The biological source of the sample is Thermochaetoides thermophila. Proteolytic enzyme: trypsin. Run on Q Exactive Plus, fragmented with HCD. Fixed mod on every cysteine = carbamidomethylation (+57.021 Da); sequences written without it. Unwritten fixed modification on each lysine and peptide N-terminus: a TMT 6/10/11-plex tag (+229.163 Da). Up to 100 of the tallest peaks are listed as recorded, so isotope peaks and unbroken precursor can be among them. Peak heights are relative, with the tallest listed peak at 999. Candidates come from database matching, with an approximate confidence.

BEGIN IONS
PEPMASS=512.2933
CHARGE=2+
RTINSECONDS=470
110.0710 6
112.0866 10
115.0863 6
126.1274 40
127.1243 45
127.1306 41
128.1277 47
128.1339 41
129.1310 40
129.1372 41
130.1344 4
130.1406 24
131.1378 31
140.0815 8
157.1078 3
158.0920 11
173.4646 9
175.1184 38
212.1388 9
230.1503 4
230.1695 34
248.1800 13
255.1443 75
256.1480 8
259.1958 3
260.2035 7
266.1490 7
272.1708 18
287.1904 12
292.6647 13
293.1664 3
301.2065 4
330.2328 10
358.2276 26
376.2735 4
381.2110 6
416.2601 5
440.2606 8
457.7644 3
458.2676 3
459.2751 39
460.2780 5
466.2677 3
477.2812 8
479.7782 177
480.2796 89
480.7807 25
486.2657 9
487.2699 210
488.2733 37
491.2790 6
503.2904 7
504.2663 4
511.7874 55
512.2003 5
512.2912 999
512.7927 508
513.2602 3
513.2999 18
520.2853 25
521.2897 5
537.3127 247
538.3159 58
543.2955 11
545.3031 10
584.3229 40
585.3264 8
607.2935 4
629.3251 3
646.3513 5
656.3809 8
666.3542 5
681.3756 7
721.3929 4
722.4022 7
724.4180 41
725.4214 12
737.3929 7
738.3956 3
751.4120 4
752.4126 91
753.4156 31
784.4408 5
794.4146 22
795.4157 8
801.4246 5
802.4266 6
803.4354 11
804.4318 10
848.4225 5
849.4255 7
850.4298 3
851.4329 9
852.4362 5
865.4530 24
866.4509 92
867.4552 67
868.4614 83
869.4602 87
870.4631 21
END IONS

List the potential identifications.
1) GAEPPAPR (confidence 99%)

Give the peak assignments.
175.1184 y1 | 272.1708 y2 | 440.2606 y4 | 537.3127 y5 | 666.3542 y6 | 737.3929 y7 | 287.1904 b1 | 358.2276 b2 | 487.2699 b3 | 584.3229 b4 | 681.3756 b5 | 752.4126 b6 | 157.1078 y1-H2O | 158.0920 y1-NH3 | 255.1443 y2-NH3 | 520.2853 y5-NH3 | 259.1958 a1 | 330.2328 a2 | 459.2751 a3 | 724.4180 a6 | 503.2904 precursor-H2O 2+ | 512.2912 precursor 2+ | 266.1490 int. PPA | 112.0866 immonium R-NH3 | 230.1695 tag ion | 126.1274 reporter | 127.1243 reporter | 127.1306 reporter | 128.1277 reporter | 128.1339 reporter | 129.1310 reporter | 129.1372 reporter | 130.1344 reporter | 130.1406 reporter | 131.1378 reporter | 256.1480 y2-NH3 isotope | 460.2780 a3 isotope | 488.2733 b3 isotope | 512.7927 precursor 2+ isotope | 521.2897 y5-NH3 isotope | 538.3159 y5 isotope | 585.3264 b4 isotope | 725.4214 a6 isotope | 738.3956 y7 isotope | 753.4156 b6 isotope

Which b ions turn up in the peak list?
b1, b2, b3, b4, b5 and b6.

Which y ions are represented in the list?
y1, y2, y4, y5, y6 and y7.

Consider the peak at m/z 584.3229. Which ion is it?
It is b4 at m/z 584.3229: the first 4 residues (GAEP), charge 1+.